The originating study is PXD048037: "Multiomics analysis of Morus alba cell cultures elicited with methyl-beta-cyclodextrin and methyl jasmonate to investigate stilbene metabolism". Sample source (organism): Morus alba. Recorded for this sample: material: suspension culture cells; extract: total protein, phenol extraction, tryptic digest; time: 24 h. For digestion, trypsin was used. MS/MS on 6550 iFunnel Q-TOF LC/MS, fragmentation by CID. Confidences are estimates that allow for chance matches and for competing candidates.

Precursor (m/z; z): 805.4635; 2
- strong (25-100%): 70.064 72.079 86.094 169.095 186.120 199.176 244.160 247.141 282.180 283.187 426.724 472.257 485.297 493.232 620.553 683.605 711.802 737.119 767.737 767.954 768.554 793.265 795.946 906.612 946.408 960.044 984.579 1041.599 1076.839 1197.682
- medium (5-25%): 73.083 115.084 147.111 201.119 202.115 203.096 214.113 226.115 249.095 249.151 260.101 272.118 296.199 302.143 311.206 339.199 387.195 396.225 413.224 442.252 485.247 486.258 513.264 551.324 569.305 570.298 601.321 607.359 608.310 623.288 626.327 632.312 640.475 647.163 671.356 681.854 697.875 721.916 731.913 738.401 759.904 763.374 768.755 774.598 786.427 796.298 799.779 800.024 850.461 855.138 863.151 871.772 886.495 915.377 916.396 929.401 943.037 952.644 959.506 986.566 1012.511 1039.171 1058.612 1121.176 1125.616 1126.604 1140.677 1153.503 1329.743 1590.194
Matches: {"PAIMGVGPAFAIPAAVK": 0.99}
Modifications: none
Formula: C76H124N18O18S
Bond coverage: 9 of 16
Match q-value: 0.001
Observed mass: 1608.912 Da
Termini: one end was not made by the enzyme
Peak assignments:
485.297 → y(5)
169.095 → b(2)
984.579 → y(10)
1041.599 → y(11)
282.180 → b(3)
72.079 → V immonium
70.064 → P immonium
1197.682 → y(13)
86.094 → L/I immonium
147.111 → y(1)
1140.677 → y(12)
1012.511 → b(11)
226.115 → int. GPA
608.310 → b(7)-H2O
569.305 → b(6)
413.224 → b(4)
339.199 → int. PAAV
1125.616 → b(12)
626.327 → b(7)